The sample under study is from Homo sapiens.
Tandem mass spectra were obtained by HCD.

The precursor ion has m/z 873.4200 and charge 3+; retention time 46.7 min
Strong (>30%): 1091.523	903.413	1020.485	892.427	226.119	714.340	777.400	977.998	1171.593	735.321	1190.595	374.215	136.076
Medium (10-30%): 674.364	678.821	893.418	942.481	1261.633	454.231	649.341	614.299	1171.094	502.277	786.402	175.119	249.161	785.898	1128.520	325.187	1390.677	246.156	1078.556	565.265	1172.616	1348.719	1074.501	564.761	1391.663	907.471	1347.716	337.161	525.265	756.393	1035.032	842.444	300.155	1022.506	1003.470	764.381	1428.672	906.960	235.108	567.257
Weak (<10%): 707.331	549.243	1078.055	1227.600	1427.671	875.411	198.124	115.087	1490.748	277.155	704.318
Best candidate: AQHPDWPAPQVEAVAQDQFQGAAR picked at isotope +1
Assignment confidence: 90%
Calculated monoisotopic mass: 2616.2469 Da | Cleavages seen: 17 of 23 | From protein: Hyaluronidase-1 (HYAL1, Q12794) | Protein positions: 157-180 | Precursor neutral mass: 2617.238 Da (M+1 peak)
Ions assigned: 175.119 [y1 +R] | 246.156 [y2 +A] | 374.215 [y4 +GA] | 502.277 [y5 +Q] | 649.341 [y6 +F] | 777.400 [y7 +Q] | 892.427 [y8 +D] | 1020.485 [y9 +Q] | 1091.523 [y10 +A] | 1190.595 [y11 +V] | 1261.633 [y12 +A] | 1390.677 [y13 +E] | 337.161 [b3 +AQH] | 549.243 [b5 +PD] | 735.321 [b6 +W] | 903.413 [b8 +PA] | 1128.520 [b10 +PQ] | 564.761 [b10^2] | 1227.600 [b11 +V] | 614.299 [b11^2] | 678.821 [b12^2 +E] | 1427.671 [b13 +A] | 714.340 [b13^2] | 1003.470 [y9-NH3] | 1074.501 [y10-NH3] | 707.331 [a6] | 875.411 [a8] | 198.124 [internal PQ-CO] | 226.119 [internal PQ] | 300.155 [internal VEA] | 325.187 [internal PQV] | 454.231 [internal PQVE] | 525.265 [internal PQVEA] | 567.257 [internal PDWPA] | 565.265 [b10^2 iso1] | 1428.672 [b13 iso1]